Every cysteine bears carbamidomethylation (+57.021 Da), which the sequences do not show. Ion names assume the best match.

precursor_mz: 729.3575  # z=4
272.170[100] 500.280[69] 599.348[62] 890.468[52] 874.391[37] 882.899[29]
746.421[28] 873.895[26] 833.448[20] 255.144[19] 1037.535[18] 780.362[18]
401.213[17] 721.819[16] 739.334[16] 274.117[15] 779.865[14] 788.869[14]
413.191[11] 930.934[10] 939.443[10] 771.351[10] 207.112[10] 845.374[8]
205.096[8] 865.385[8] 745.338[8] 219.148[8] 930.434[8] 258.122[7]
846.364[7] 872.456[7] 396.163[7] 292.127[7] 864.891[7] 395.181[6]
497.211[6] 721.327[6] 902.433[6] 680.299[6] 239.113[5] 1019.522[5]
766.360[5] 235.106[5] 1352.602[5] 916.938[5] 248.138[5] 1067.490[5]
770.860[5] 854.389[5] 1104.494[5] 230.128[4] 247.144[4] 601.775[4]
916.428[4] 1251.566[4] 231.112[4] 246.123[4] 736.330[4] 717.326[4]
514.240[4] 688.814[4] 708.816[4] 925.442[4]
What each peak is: internal FG 205.096, internal FS-CO 207.112, internal FV-CO 219.148, internal FS 235.106, internal HT 239.113, internal FV 247.144, a2 248.138, y2-NH3 255.144, b2-H2O 258.122, y2 272.170, internal FGS-H2O 274.117, internal FGS 292.127, b3-H2O 395.181, b3-NH3 396.163, y3 401.213, b3 413.191, b4-NH3 497.211, y4 500.280, b4 514.240, y5 599.348, b11-NH3^2 680.299, b11^2 688.814, b12^2 739.334, y6 746.421, b13-H2O^2 779.865, b13-NH3^2 780.362, b13^2 788.869, y7 833.448, b14^2 854.389, y8-H2O 872.456, b15-H2O^2 873.895, b15-NH3^2 874.391, b15^2 882.899, y8 890.468, b16-H2O^2 930.434, b16-NH3^2 930.934, b16^2 939.443, y9-H2O 1019.522, y9 1037.535
Assignment: QFHTFSN[Deamidated]DRELTVMGLFGSFVVEPR (0.85)
Chemical formula: C132H196N34O39S
Monoisotopic mass: 2913.4120 Da
Precursor error: -3.8 ppm
Matched intensity: 83%
Protein: Plastocyanin-like domain-containing protein (NITMOv2_3660, A0A0K2GHG0)
Residues: 279-303
Taxon: Nitrospira moscoviensis
Order not fixed by the main ion series: Q1-H3, F5-L11, P24-R25

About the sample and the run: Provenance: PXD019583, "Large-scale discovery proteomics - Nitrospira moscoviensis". The sample is from Nitrospira moscoviensis. Sample details: run type: fraction series; strain: M-1; genome: NZ_CP011801.1; material: cells; medium: NOB mineral salts medium with nitrite; setting: membrane bioreactor, steady state; extract: soluble protein fraction, high pH reversed-phase fractionated; fraction: high pH fraction 8. Proteolysis was carried out with trypsin. Data acquired on Q Exactive.